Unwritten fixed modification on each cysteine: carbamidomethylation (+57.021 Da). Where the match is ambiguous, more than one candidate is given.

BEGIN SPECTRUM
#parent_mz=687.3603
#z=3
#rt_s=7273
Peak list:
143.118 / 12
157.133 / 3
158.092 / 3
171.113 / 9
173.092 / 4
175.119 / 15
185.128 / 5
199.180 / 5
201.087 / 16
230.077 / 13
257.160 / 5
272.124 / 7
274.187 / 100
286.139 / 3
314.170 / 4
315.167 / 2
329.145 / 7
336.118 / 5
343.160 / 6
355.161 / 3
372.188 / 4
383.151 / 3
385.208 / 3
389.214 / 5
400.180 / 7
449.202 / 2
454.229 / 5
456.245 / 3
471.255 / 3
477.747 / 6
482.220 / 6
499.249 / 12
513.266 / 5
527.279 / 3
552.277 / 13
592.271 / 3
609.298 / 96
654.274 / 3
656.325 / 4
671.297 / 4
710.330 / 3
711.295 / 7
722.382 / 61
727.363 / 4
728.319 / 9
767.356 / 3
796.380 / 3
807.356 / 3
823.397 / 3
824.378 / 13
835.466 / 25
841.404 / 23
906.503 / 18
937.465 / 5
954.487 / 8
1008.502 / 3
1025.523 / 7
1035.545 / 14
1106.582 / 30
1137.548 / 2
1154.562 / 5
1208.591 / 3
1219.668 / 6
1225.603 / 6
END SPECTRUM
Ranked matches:
1. AVDNVN(deam)NIIAEALIGYDVR (uncertain, 60%)
2. AVDNVNN(deam)IIAEALIGYDVR (uncertain, 40%)
Species: Streptococcus mutans; Measured neutral mass: 2059.059 Da
Ions assigned for the first candidate: 274.187 is y(2) | 609.298 is y(5) | 722.382 is y(6) | 1106.582 is y(10) | 835.466 is y(7) | 841.404 is b(8) | 906.503 is y(8) | 201.087 is AE internal | 175.119 is y(1) | 1035.545 is y(9) | 552.277 is y(4) | 824.378 is b(8)-NH3 | 230.077 is DN internal | 143.118 is a(2) | 499.249 is b(5) | 728.319 is b(7) | 171.113 is b(2) | 954.487 is b(9) | 400.180 is b(4) | 272.124 is AEA internal | 329.145 is VDN internal | 711.295 is b(7)-NH3 | 1025.523 is b(10) | 343.160 is N(deam)NI internal | 1219.668 is y(11) | 482.220 is b(5)-NH3 | 1225.603 is b(12) | 937.465 is b(9)-NH3 | 336.118 is GYD internal | 257.160 is y(2)-NH3 | 1154.562 is b(11) | 389.214 is y(3) | 185.128 is IA internal | 314.170 is IAE internal | 173.092 is AE-CO internal | 372.188 is y(3)-NH3 | 1008.502 is b(10)-NH3 | 471.255 is a(5) | 286.139 is b(3) | 456.245 is N(deam)NII internal | 385.208 is IAEA internal | 383.151 is b(4)-NH3 | 592.271 is y(5)-NH3 | 158.092 is y(1)-NH3 | 823.397 is b(8)-H2O | 157.133 is IA-CO internal | 449.202 is IGYD internal | 1137.548 is b(11)-NH3

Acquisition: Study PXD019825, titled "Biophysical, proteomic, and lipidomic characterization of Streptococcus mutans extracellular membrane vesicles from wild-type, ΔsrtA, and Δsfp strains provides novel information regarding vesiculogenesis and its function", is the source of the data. This sample is of Streptococcus mutans serotype C origin. Conditions of this sample: material: cytoplasmic membrane; medium: Terleckyj defined medium; genotype: wild type. Peptides were produced with trypsin as the protease. Spectrometer: Q Exactive HF.